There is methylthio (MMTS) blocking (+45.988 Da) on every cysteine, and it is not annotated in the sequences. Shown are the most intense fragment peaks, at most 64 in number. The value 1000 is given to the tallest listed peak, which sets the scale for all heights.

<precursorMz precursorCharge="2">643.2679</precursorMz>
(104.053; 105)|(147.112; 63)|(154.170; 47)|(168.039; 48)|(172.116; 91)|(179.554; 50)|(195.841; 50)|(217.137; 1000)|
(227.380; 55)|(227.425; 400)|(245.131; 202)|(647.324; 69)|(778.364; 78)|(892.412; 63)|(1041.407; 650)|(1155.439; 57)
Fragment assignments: y1 +K 147.112; y5 647.324; y6 +M 778.364; y7 +N 892.412; y8 +C 1041.407; b2 +MI 245.131; a2 217.137; immonium M 104.053
Hits:
1) MICNMEELEK [0.99]
PTMs: only the fixed ones | Elemental formula: C51H88N12O18S4 | Calculated mass: 1284.5222 Da | Mass error: -0.8 ppm | Species: Homo sapiens | Measured neutral mass: 1284.521 Da | Termini: one end was not made by the enzyme

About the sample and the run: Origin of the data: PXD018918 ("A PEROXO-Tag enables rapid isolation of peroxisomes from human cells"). Organism: Homo sapiens. The study introduces a peroxisome-targeted 3XHA epitope tag (PEROXO-Tag) and an anti-HA immunoprecipitation workflow for rapid isolation of peroxisomes from HEK293T cells, characterised by proteomics. Sample conditions: strain: HEK293T; material: whole-cell lysate; extract: none (whole-cell digest); pool: Control-PEROXO and HA-PEROXO cells combined, high pH fractionated. The digest was prepared with trypsin. MS used: Q Exactive HF-X.